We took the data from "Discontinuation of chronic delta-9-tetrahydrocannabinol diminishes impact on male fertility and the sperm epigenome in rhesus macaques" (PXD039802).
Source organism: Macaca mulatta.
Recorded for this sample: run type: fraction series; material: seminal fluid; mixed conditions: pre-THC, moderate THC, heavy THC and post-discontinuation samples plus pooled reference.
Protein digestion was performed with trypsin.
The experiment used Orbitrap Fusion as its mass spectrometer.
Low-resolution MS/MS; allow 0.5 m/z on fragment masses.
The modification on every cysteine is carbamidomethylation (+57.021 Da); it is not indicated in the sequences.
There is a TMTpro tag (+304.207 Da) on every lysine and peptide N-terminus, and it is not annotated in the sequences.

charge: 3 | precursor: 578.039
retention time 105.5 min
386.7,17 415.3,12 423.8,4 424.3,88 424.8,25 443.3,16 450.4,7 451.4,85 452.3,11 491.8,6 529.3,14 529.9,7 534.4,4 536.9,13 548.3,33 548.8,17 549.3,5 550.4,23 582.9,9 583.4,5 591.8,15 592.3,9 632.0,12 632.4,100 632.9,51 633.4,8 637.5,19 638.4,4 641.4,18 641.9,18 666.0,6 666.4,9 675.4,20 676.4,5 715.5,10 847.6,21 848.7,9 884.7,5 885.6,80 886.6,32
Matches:
- ALWPLPLSVK (0.99)
Intensity explained: 73%; Bonds covered: 6 of 9; Precursor neutral mass: 1731.095 Da; Order taken from the database: A1-W3, P4-L5
Peak annotations:
386.7,17[?] 415.3,12[y5-H2O++] 423.8,4[?] 424.3,88[y5++] 424.8,25[?] 443.3,16[b5++] 450.4,7[?] 451.4,85[y1+] 452.3,11[y1+ 13C] 491.8,6[b6++] 529.3,14[y7++] 529.9,7[?] 534.4,4[?] 536.9,13[?] 548.3,33[b7++] 548.8,17[?] 549.3,5[?] 550.4,23[y2+] 582.9,9[b8-H2O++] 583.4,5[?] 591.8,15[b8++] 592.3,9[?] 632.0,12[?] 632.4,100[b9-H2O++] 632.9,51[?] 633.4,8[?] 637.5,19[y3+] 638.4,4[y3+ 13C] 641.4,18[?] 641.9,18[b9++] 666.0,6[?] 666.4,9[?] 675.4,20[b3+] 676.4,5[b3+ 13C] 715.5,10[?] 847.6,21[y5+] 848.7,9[y5+ 13C] 884.7,5[?] 885.6,80[b5+] 886.6,32[b5+ 13C]